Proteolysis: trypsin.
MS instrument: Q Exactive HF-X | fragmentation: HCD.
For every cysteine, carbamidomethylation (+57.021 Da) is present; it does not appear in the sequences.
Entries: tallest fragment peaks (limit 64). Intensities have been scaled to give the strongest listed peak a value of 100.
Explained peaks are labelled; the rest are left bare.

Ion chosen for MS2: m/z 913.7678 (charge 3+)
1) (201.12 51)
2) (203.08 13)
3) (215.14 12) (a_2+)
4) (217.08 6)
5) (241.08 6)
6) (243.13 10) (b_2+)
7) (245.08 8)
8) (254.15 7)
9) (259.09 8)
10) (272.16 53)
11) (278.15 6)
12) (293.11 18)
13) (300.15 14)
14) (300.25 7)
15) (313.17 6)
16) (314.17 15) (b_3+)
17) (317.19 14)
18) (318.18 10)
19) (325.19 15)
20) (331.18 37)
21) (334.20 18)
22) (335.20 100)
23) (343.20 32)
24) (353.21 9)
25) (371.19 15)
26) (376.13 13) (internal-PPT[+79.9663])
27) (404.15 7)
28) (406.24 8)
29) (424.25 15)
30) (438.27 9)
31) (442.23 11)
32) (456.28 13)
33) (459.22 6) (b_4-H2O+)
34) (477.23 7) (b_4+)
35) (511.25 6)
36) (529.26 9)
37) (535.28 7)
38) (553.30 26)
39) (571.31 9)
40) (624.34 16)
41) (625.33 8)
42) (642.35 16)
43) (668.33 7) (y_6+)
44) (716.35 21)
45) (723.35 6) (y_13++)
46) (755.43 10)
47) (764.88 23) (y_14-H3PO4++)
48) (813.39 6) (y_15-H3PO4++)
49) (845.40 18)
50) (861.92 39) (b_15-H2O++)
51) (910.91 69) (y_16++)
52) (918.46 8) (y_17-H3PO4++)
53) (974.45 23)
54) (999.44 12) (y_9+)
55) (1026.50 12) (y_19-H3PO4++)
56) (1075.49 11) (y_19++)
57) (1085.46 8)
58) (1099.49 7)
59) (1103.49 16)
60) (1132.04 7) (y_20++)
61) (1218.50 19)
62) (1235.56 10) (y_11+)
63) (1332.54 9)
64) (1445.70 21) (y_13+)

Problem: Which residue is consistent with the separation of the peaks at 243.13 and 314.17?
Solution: Taking the difference yields 71.04, in agreement with alanine (A), residue mass 71.04.

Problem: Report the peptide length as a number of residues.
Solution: A total of 24 residues.

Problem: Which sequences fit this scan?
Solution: ELAYLSELPPT[+79.9663]PLHVSEDSSSPER[+6.0201], probability 0.99

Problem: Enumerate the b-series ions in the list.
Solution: b2, b3 and b4.

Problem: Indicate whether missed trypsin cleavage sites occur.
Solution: None were missed.